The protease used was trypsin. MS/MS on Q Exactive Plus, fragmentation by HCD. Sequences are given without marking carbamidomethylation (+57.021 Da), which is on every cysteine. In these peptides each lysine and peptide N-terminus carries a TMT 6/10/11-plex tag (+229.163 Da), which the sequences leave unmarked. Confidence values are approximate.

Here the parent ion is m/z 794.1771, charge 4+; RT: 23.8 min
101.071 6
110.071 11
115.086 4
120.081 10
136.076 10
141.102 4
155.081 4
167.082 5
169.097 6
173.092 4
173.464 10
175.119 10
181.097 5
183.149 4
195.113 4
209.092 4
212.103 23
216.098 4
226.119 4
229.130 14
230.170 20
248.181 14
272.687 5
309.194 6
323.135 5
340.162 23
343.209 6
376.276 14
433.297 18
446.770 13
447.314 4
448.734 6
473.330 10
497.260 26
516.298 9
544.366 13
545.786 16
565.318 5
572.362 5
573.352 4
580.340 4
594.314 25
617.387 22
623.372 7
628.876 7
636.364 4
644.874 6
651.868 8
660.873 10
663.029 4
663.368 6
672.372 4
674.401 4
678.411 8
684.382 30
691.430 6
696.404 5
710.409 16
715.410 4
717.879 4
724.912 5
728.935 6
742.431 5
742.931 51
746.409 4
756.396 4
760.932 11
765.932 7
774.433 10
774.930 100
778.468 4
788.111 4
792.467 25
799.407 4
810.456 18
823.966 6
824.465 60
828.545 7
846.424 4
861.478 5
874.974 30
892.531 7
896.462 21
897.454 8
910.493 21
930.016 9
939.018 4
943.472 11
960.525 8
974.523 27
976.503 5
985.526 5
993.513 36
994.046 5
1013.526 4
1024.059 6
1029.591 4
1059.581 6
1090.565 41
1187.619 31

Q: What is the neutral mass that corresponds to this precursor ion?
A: 3172.679 Da, the result of (m/z minus 1.00728) times 4.

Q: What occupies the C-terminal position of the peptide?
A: R, arginine.

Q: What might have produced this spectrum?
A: M[Oxidation]SAKPPFSVEVPNQPPPPDGHTTIR
Confidence: confident

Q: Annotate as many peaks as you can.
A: {"b10^2+": 774.93, "b11^2+": 824.47, "y10": 1090.57, "y9": 993.51, "y11": 1187.62, "y6": 684.38, "y9^2+": 497.26, "y11^2+": 594.31, "internal PNQ": 340.16, "internal PN": 212.10, "y8": 896.46, "whole tag": 230.17, "y10^2+": 545.79, "b9^2+": 710.41, "b4^2+": 446.77, "imm H": 110.07, "y1": 175.12, "imm F": 120.08, "b8^2+": 660.87, "b13^2+": 930.02, "b8-H2O^2+": 651.87, "b10-H2O^2+": 765.93, "b4": 892.53, "imm Q": 101.07, "y8^2+": 448.73, "b14-NH3^2+": 985.53, "b14^2+": 994.05, "internal PP": 195.11, "internal QP": 226.12, "y7": 799.41}

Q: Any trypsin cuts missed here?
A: None.